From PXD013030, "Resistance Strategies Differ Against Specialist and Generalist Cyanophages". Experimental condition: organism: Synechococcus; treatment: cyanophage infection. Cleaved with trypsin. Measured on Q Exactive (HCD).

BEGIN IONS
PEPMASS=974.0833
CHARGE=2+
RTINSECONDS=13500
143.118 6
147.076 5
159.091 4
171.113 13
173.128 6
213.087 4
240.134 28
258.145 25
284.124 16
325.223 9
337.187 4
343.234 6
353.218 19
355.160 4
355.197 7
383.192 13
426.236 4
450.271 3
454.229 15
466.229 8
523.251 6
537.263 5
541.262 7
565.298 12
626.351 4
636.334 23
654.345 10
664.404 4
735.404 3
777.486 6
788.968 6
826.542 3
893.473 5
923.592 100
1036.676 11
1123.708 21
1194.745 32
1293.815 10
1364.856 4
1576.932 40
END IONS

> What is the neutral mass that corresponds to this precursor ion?
1946.152 Da, obtained as 2 × (m/z − 1.00728).

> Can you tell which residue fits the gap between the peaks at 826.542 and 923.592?
That is a gap of 97.050, so it matches proline (P) (residue mass 97.053).

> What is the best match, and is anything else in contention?
AVSIPDAVASLPPAALTLLK [near certain]

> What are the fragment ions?
| m/z | ion |
|---|---|
| 923.592 | y9 |
| 1576.932 | y16 |
| 1194.745 | y12 |
| 240.134 | b3-H2O |
| 258.145 | b3 |
| 636.334 | b7-H2O |
| 1123.708 | y11 |
| 353.218 | b4-H2O |
| 284.124 | int. PDA |
| 454.229 | int. PDAVA |
| 383.192 | int. PDAV |
| 171.113 | b2 |
| 565.298 | b6-H2O |
| 1036.676 | y10 |
| 654.345 | b7 |
| 1293.815 | y13 |
| 541.262 | int. PDAVAS |
| 143.118 | a2 |
| 788.968 | y16(2+) |
| 893.473 | b10-H2O |
| 213.087 | int. PD |
| 626.351 | a7 |
| 337.187 | int. PPAA |
| 1364.856 | y14 |
| 826.542 | y8 |
| 450.271 | b5-H2O |
| 735.404 | b8-H2O |